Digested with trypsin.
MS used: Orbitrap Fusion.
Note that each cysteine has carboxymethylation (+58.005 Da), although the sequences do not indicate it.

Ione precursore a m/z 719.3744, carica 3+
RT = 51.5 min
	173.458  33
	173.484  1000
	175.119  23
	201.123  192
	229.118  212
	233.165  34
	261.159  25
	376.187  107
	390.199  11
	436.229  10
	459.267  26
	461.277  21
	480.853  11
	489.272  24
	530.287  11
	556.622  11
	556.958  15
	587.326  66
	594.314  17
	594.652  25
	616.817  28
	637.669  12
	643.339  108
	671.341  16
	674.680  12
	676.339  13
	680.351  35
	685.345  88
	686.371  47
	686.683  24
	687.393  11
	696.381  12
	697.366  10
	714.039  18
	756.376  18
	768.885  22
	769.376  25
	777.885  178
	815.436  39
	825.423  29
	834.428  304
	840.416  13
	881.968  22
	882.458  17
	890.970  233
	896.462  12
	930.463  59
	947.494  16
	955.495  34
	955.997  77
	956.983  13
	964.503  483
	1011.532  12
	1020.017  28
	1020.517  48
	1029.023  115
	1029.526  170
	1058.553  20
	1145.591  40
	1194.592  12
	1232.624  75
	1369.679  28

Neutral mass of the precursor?
2155.101 Da, where the mass equals 3 times (m/z − 1.00728).

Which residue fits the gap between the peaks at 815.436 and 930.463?
It works out to 115.027, which fits aspartate (D) (residue mass 115.027).

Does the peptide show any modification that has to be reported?
No, none.

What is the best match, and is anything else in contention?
{"VEFLLNAHSSKDEVQNAVR": "99%"}

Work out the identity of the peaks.
  175.119 y1
  201.123 a2
  229.118 b2
  233.165 FL-CO internal
  261.159 FL internal
  376.187 b3
  390.199 EFL internal
  436.229 LNAH internal
  459.267 y4
  461.277 a4
  489.272 b4
  587.326 y5
  594.314 y16³⁺
  594.652 y16³⁺ M+1
  616.817 y11²⁺
  643.339 y17³⁺
  671.341 b12²⁺
  676.339 y12-H2O²⁺
  685.345 y12²⁺
  768.885 y14-H2O²⁺
  769.376 y14-NH3²⁺
  777.885 y14²⁺
  815.436 y7
  825.423 y15-H2O²⁺
  834.428 y15²⁺
  840.416 b15-H2O²⁺
  881.968 y16-H2O²⁺
  882.458 y16-NH3²⁺
  890.970 y16²⁺
  930.463 y8
  955.495 y17-H2O²⁺
  955.997 y17-NH3²⁺
  964.503 y17²⁺
  1011.532 b9
  1020.017 y18-H2O²⁺
  1020.517 y18-NH3²⁺
  1029.023 y18²⁺
  1029.526 y18²⁺ M+1
  1058.553 y9
  1145.591 y10
  1232.624 y11
  1369.679 y12